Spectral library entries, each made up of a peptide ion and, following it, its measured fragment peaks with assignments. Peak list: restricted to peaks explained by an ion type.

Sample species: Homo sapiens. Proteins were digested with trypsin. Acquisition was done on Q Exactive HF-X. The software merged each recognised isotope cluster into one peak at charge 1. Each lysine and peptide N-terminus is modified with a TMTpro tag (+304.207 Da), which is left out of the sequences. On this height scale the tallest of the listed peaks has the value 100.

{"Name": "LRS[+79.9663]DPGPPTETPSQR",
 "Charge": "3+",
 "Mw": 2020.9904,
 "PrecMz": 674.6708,
 "peakList": {"175.12": [14, "y1"],"305.21": [6, "intact tag"],"470.24": [5, "y4-NH3"],"487.26": [10, "y4"],"574.40": [7, "b2"],"588.31": [14, "y5"],"643.42": [9, "b3-H3PO4"],"717.35": [5, "y6"],"741.40": [7, "b3"],"758.45": [61, "b4-H3PO4"],"818.40": [5, "y7"],"856.42": [35, "b4"],"912.52": [5, "b6-H3PO4"],"915.45": [10, "y8"],"1012.50": [28, "y9"],"1069.53": [6, "y10"],"1148.57": [7, "y11-H2O"],"1166.58": [100, "y11"]}}
ID confidence: 99%

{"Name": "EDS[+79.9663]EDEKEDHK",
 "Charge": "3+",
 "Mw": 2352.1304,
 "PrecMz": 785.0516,
 "peakList": {"305.21": [36, "intact tag"],"434.26": [22, "b1"],"451.32": [51, "y1"],"549.29": [43, "b2"],"588.38": [100, "y2"],"618.31": [20, "b3-H3PO4"],"688.40": [13, "y6-H2O++"],"703.41": [16, "y3"],"862.38": [31, "b5-H3PO4"],"1393.79": [24, "y6"],"1667.79": [38, "b9-H3PO4"],"1706.89": [21, "y9-H3PO4"]}}
ID confidence: 99%

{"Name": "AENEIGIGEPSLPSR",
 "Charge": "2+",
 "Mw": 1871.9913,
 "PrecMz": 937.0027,
 "peakList": {"175.12": [23, "y1"],"305.21": [28, "intact tag"],"342.18": [29, "y3-NH3"],"348.26": [13, "a1"],"359.20": [15, "y3"],"376.25": [23, "b1"],"505.29": [13, "b2"],"619.34": [8, "b3"],"656.37": [100, "y6"],"748.38": [33, "b4"],"842.44": [23, "y8"],"861.46": [19, "b5"],"918.49": [24, "b6"],"928.50": [9, "precursor-NH3++"],"1012.54": [35, "y10"],"1031.57": [14, "b7"],"1125.63": [32, "y11"],"1217.63": [17, "b9"]}}
ID confidence: 99%

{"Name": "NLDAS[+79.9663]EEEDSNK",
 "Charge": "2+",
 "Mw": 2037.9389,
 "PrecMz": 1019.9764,
 "peakList": {"305.21": [59, "intact tag"],"419.26": [56, "b1"],"451.32": [83, "y1"],"532.34": [27, "b2"],"565.37": [14, "y2"],"647.37": [100, "b3"],"652.40": [74, "y3"],"718.41": [14, "b4"],"767.42": [11, "y4"],"787.43": [10, "b5-H3PO4"],"1223.58": [15, "y8-H3PO4"],"1289.58": [41, "b9-H3PO4"],"1294.61": [48, "y9-H3PO4"]}}
ID confidence: 99%